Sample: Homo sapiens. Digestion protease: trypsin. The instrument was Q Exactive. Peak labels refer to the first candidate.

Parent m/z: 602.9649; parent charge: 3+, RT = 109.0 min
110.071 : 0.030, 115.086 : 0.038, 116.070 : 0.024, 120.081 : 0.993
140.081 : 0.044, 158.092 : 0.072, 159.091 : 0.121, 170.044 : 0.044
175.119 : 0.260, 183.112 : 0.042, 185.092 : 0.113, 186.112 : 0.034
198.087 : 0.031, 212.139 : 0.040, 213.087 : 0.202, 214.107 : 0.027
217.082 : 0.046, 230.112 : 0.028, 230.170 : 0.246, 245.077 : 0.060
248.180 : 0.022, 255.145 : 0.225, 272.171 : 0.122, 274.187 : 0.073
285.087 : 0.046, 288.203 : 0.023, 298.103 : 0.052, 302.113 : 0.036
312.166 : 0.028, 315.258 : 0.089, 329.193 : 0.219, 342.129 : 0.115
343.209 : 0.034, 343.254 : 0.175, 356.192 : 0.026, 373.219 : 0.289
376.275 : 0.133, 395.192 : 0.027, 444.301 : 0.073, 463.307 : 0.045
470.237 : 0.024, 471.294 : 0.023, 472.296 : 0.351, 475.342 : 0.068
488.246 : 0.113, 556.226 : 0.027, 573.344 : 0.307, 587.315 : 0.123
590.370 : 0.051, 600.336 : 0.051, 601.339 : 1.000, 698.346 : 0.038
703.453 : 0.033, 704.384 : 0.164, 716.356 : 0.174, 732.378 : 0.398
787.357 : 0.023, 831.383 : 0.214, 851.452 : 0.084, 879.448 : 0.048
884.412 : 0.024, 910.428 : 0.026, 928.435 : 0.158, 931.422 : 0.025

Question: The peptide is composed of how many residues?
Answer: Number of residues: 13.

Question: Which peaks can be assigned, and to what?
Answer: 175.119 y1 +R, 272.171 y2 +P, 373.219 y3 +T, 488.246 y4 +D, 587.315 y5 +V, 716.356 y6 +E, 831.383 y7 +D, 928.435 y8 +P, 343.254 b1 +[TMT6plex]-L, 472.296 b2 +E, 601.339 b3 +E, 732.378 b4 +M, 879.448 b5 +F, 158.092 y1-NH3, 255.145 y2-NH3, 356.192 y3-NH3, 470.237 y4-H2O, 698.346 y6-H2O, 910.428 y8-H2O, 315.258 a1, 444.301 a2, 573.344 a3, 704.384 a4, 851.452 a5, 185.092 int. PD-CO, 213.087 int. PD, 217.082 int. DT, 245.077 int. DE, 342.129 int. PDE, 556.226 int. PDEVD, 120.081 F immonium, 230.170 tag ion

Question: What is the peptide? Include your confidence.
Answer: [TMT6plex]-LEEMFPDEVDTPR
Match confidence: near certain

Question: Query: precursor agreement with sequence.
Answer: m/z calculated: 602.9642. Resulting error: +1.1 ppm.

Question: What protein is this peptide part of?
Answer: Pre-rRNA-processing protein TSR1 homolog (TSR1, Q2NL82), residues 480 to 492.

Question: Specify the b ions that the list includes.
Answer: b1, b2, b3, b4 and b5.